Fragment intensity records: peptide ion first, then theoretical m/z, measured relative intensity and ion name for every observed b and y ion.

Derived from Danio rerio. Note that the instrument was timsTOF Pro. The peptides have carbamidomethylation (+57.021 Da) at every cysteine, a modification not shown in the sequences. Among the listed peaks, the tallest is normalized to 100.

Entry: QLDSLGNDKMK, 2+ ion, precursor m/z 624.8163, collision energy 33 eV
  242.150	23 (b(2))
  278.153	52 (y(2))
  357.177	42 (b(3))
  406.248	47 (y(3))
  444.209	27 (b(4))
  521.275	26 (y(4))
  557.293	12 (b(5))
  635.318	26 (y(5))
  692.340	100 (y(6))
  728.357	12 (b(7))
  805.424	44 (y(7))
  843.384	34 (b(8))
  892.456	34 (y(8))
  971.479	11 (b(9))
  1007.483	32 (y(9))
  1120.567	15 (y(10))

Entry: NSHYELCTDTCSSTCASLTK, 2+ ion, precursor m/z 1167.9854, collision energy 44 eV
  339.141	71 (b(3))
  361.245	92 (y(3))
  448.277	68 (y(4))
  502.204	100 (b(4))
  519.314	42 (y(5))
  631.247	27 (b(5))
  679.344	54 (y(6))
  744.331	58 (b(6))
  780.392	15 (y(7))
  867.424	19 (y(8))
  904.362	64 (b(7))
  954.456	32 (y(9))

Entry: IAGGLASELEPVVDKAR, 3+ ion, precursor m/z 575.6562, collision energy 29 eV
  299.171	25 (b(4))
  374.251	75 (y(3))
  392.737	100 (y(7)++)
  412.255	34 (b(5))
  489.278	7 (y(4))
  513.801	56 (y(9)++)
  570.325	44 (b(7))
  578.322	64 (y(10)++)
  588.346	48 (y(5))
  621.838	26 (y(11)++)
  657.357	36 (y(12)++)
  687.415	63 (y(6))
  699.367	43 (b(8))
  713.899	39 (y(13)++)
  770.920	81 (y(15)++)
  784.468	23 (y(7))
  806.439	35 (y(16)++)
  812.451	24 (b(9))
  913.510	34 (y(8))
  941.494	7 (b(10))
  1026.594	22 (y(9))
  1137.615	27 (b(12))
  1155.637	15 (y(10))
  1313.706	8 (y(12))

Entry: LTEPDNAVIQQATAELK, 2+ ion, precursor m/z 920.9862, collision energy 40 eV
  260.197	27 (y(2))
  344.182	58 (b(3))
  389.239	77 (y(3))
  441.234	32 (b(4))
  460.277	33 (y(4))
  561.324	28 (y(5))
  632.361	35 (y(6))
  670.304	100 (b(6))
  741.341	75 (b(7))
  760.420	20 (y(7))
  840.410	32 (b(8))
  888.479	64 (y(8))
  953.494	33 (b(9))
  1001.563	25 (y(9))
  1081.552	35 (b(10))
  1100.631	90 (y(10))
  1171.668	23 (y(11))
  1285.711	11 (y(12))
  1694.860	11 (b(16))

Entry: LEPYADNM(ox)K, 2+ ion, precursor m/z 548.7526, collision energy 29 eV
  243.134	35 (b(2))
  294.148	44 (y(2))
  408.191	43 (y(3))
  523.218	47 (y(4))
  594.255	51 (y(5))
  757.319	46 (y(6))
  803.357	12 (b(7))
  854.371	100 (y(7))
  950.392	14 (b(8))
  983.414	32 (y(8))

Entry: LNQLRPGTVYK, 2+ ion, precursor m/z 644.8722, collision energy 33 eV
  228.134	9 (b(2))
  310.176	51 (y(2))
  356.193	56 (b(3))
  409.245	40 (y(3))
  469.277	43 (b(4))
  510.292	19 (y(4))
  567.314	32 (y(5))
  625.378	100 (b(5))
  664.366	62 (y(6))
  722.431	42 (b(6))
  779.452	9 (b(7))
  820.468	44 (y(7))
  880.500	97 (b(8))
  933.552	11 (y(8))
  979.568	34 (b(9))
  1061.610	55 (y(9))
  1142.632	49 (b(10))

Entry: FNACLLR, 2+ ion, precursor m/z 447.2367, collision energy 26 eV
  262.119	10 (b(2))
  288.203	19 (y(2))
  333.156	15 (b(3))
  401.287	54 (y(3))
  493.186	10 (b(4))
  561.318	50 (y(4))
  632.355	100 (y(5))
  746.398	67 (y(6))

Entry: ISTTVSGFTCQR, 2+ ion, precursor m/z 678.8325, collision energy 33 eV
  175.119	28 (y(1))
  303.178	68 (y(2))
  403.219	65 (b(4))
  463.208	48 (y(3))
  502.287	100 (b(5))
  564.256	27 (y(4))
  589.319	24 (b(6))
  711.324	75 (y(5))
  768.346	64 (y(6))
  855.378	75 (y(7))
  954.446	55 (y(8))
  1055.494	12 (y(9))
  1156.542	32 (y(10))
  1243.574	13 (y(11))

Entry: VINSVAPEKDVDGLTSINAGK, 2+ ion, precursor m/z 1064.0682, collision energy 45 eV
  204.134	12 (y(2))
  275.171	64 (y(3))
  327.203	70 (b(3))
  389.214	100 (y(4))
  414.235	13 (b(4))
  502.298	38 (y(5))
  513.303	34 (b(5))
  584.340	10 (b(6))
  589.330	43 (y(6))
  690.378	20 (y(7))
  803.462	11 (y(8))
  810.436	21 (b(8))
  860.484	26 (y(9))
  975.511	27 (y(10))
  1053.557	34 (b(10))
  1267.653	22 (b(12))

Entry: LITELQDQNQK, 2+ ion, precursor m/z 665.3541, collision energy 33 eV
  328.223	63 (b(3))
  389.214	60 (y(3))
  457.266	46 (b(4))
  517.273	70 (y(4))
  632.300	46 (y(5))
  760.358	86 (y(6))
  813.435	29 (b(7))
  873.442	100 (y(7))
  1002.485	27 (y(8))
  1103.533	92 (y(9))
  1216.617	13 (y(10))

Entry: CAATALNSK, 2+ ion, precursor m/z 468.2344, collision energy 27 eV
  232.075	21 (b(2))
  234.145	67 (y(2))
  303.112	9 (b(3))
  348.188	22 (y(3))
  461.272	9 (y(4))
  475.197	100 (b(5))
  532.309	55 (y(5))
  633.357	52 (y(6))
  704.394	69 (y(7))
  775.431	21 (y(8))
  789.356	9 (b(8))